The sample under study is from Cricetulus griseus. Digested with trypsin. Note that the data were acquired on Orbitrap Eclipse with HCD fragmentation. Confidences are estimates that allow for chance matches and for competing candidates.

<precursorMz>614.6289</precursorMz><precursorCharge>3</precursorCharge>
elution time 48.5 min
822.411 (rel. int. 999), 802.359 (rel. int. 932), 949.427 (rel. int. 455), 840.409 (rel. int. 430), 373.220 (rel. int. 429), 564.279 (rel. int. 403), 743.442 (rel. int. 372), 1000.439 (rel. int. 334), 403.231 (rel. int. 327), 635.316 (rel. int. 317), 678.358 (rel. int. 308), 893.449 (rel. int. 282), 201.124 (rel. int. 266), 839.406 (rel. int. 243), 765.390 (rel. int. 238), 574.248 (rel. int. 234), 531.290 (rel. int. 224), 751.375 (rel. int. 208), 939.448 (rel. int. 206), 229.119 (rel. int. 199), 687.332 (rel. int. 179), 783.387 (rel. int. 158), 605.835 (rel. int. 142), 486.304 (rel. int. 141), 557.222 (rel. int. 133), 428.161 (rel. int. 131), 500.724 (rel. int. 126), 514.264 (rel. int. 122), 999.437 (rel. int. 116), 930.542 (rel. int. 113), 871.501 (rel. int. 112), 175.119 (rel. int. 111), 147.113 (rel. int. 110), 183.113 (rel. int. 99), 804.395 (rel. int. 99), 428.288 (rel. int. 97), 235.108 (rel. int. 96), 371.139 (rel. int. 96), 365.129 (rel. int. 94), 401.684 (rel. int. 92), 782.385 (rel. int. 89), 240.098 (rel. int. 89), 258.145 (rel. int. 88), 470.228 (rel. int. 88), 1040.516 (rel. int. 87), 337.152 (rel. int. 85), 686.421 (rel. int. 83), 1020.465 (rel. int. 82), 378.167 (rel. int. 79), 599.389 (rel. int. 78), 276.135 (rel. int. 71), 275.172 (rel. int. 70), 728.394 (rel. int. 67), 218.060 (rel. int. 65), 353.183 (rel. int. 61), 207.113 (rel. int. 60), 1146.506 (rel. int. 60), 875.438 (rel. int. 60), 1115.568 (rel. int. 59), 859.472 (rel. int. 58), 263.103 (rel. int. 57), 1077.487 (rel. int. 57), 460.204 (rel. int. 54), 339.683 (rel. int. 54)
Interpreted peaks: 147.113 (y1), 207.113 (internal SF-28), 235.108 (internal SF), 258.145 (y2-17), 263.103 (internal DF), 275.172 (y2), 276.135 (internal FQ), 339.683 (y6^2), 401.684 (b7^2), 403.231 (y4), 460.204 (b4), 514.264 (y5-17), 531.290 (y5), 557.222 (b5-17), 574.248 (b5), 678.358 (y6), 687.332 (b6), 765.390 (y7), 802.359 (b7), 804.395 (y8-18), 822.411 (y8), 875.438 (y9-18), 893.449 (y9), 949.427 (b8), 1020.465 (b9), 1040.516 (y10), 1077.487 (b10), 1146.506 (b11-18)
Candidate: KSEDNIDFAGSFQGAQK, 0.99
Chemical formula: C79H120N22O29
Mass error: +3.1 ppm
Backbone bonds with an ion: 12 of 16
Source protein: CCAAT/enhancer-binding protein zeta (Cebpz, G3HX93)
Position in protein: 947-963
Organism: Cricetulus griseus
Residues the ladder does not order: K1-D4, G14-A15
Probably co-isolated: EVC(cam)GFAPYER, charge 2, m/z 614.28; its peaks: 175.119 (y1), 229.119 (b2), 564.279 (y4), 635.316 (y5), 782.385 (y6), 839.406 (y7), 999.437 (y8)